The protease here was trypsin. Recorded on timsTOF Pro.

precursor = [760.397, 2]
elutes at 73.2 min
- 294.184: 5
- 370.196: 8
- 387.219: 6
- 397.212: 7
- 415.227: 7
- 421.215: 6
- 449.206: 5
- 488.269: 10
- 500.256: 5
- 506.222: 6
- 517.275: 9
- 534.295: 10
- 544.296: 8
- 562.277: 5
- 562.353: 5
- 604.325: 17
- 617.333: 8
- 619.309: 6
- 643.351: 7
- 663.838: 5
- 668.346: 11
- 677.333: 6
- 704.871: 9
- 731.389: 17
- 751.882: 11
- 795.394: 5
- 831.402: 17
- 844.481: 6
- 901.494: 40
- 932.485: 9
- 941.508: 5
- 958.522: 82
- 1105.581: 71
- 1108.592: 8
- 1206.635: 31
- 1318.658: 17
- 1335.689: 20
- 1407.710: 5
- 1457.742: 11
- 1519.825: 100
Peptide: IAETFGGINLEDIK [confident, 99%]
Modifications: none
Chemical formula: C68H110N16O23
Monoisotopic mass: 1518.7930 Da
Cleavages seen: 7 of 13
Observed mass: 1518.779 Da
Annotation:
m/z 397.212: b4-H2O
m/z 415.227: b4
m/z 449.206: internal-AETF
m/z 534.295: a5
m/z 544.296: y10-H2O++
m/z 562.277: b5
m/z 619.309: b6
m/z 668.346: y12++
m/z 731.389: y6
m/z 751.882: p-NH3++
m/z 844.481: y7
m/z 901.494: y8
m/z 941.508: y9-NH3
m/z 958.522: y9
m/z 1105.581: y10
m/z 1206.635: y11
m/z 1318.658: y12-NH3
m/z 1335.689: y12